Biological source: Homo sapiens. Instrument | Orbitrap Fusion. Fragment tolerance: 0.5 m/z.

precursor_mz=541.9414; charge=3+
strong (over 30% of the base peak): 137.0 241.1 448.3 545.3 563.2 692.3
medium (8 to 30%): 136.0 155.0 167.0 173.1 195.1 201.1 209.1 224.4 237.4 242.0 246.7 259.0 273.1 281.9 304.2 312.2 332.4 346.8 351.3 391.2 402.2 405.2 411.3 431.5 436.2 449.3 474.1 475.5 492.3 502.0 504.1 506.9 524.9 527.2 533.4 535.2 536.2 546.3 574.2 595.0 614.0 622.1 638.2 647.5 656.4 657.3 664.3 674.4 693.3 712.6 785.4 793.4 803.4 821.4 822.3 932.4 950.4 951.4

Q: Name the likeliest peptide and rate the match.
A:
1) R(+10)HTSAEEEEPPPVK(+8) - confident

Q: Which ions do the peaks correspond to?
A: 137.0 = y(1)-18, 155.0 = y(1), 246.7 = b(4)^2, 304.2 = b(2), 346.8 = b(6)^2, 351.3 = y(3), 402.2 = y(7)^2 or b(7)-18^2, 405.2 = b(3), 411.3 = b(7)^2, 448.3 = y(4), 449.3 = y(4)+i, 492.3 = b(4), 545.3 = y(5), 546.3 = y(5)+i, 563.2 = b(5), 656.4 = y(6)-18, 664.3 = a(6), 674.4 = y(6), 692.3 = b(6), 693.3 = b(6)+i, 803.4 = y(7), 821.4 = b(7), 932.4 = y(8), 950.4 = b(8)

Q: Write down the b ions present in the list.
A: b2, b3, b4, b5, b6, b7 and b8.

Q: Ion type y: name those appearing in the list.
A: y1, y3, y4, y5, y6, y7 and y8.

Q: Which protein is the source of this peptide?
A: Histone-lysine N-methyltransferase NSD3 (NSD3, Q9BZ95), residues 454 to 467.